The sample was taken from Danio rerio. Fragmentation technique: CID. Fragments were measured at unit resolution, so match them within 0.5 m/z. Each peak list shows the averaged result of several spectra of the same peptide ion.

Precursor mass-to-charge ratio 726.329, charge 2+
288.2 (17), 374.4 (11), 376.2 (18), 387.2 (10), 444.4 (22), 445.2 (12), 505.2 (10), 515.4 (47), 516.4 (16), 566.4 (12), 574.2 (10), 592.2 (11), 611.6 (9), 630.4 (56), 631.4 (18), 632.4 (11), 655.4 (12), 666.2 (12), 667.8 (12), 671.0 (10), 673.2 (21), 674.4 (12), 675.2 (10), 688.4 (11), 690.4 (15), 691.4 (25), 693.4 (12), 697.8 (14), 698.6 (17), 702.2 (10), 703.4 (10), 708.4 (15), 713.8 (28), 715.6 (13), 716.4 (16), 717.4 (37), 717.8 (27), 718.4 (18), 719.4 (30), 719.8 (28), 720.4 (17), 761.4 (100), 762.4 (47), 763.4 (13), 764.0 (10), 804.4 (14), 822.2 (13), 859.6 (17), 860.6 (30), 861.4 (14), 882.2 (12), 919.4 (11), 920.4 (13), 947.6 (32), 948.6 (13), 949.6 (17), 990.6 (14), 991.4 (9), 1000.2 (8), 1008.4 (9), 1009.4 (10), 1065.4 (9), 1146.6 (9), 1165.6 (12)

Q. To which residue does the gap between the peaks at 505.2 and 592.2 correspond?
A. A residue mass of 87.0, that of serine (S), matches the observed gap of 87.0.

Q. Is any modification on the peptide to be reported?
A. No, none.

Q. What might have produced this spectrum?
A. MDEESVMDAGVIR
Est. probability: 99%

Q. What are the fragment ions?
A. 761.4 is y7; 630.4 is y6; 762.4 is y7 isotope; 515.4 is y5; 717.4 is prec-H2O++; 947.6 is y9; 860.6 is y8; 691.4 is b6; 444.4 is y4; 376.2 is b3; 631.4 is y6 isotope; 288.2 is y2; 516.4 is y5 isotope; 804.4 is b7-H2O; 861.4 is y8 isotope; 948.6 is y9 isotope; 592.2 is b5; 919.4 is b8-H2O; 505.2 is b4; 574.2 is b5-H2O; 387.2 is y3; 1146.6 is b11-H2O; 1008.4 is b9; 1065.4 is b10

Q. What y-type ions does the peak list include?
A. y2, y3, y4, y5, y6, y7, y8 and y9.

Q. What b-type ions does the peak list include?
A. b3, b4, b5, b6, b9 and b10.

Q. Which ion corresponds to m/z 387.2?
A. Peak m/z 387.2 -> y3: the last 3 residues (VIR), charge 1+.